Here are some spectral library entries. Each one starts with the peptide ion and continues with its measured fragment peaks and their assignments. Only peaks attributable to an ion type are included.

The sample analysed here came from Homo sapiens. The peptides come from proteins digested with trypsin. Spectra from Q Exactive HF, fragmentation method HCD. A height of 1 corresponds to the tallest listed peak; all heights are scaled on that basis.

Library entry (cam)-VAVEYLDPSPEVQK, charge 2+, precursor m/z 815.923
x 1474.7504 abundance 0.07 assignment y_13
x 1403.7048 abundance 0.20 assignment y_12
x 1304.6400 abundance 0.22 assignment y_11
x 1286.6361 abundance 0.06 assignment y_11-H2O
x 1175.5924 abundance 0.21 assignment y_10
x 1012.5370 abundance 0.17 assignment y_9
x 994.5096 abundance 0.05 assignment y_9-H2O
x 899.4437 abundance 0.25 assignment y_8
x 784.4199 abundance 1.00 assignment y_7
x 766.4056 abundance 0.05 assignment y_7-H2O
x 687.3730 abundance 0.04 assignment y_6
x 619.3050 abundance 0.13 assignment b_5
x 600.3380 abundance 0.21 assignment y_5
x 583.3024 abundance 0.06 assignment y_5-NH3
x 498.2647 abundance 0.07 assignment y_9-NH3++
x 456.2465 abundance 0.34 assignment b_4
x 428.2533 abundance 0.04 assignment a_4
x 392.1796 abundance 0.10 assignment internal VEY
x 374.2393 abundance 0.05 assignment y_3
x 327.2034 abundance 0.25 assignment b_3
x 326.1694 abundance 0.05 assignment internal LDP
x 275.1704 abundance 0.04 assignment y_2
x 228.1341 abundance 0.75 assignment b_2
x 200.1394 abundance 0.46 assignment a_2
x 147.1125 abundance 0.08 assignment y_1
x 136.0754 abundance 0.10 assignment imm(Y)
x 130.0865 abundance 0.05 assignment y_1-NH3
x 129.1024 abundance 0.52 assignment a_1
Match probability: 0.90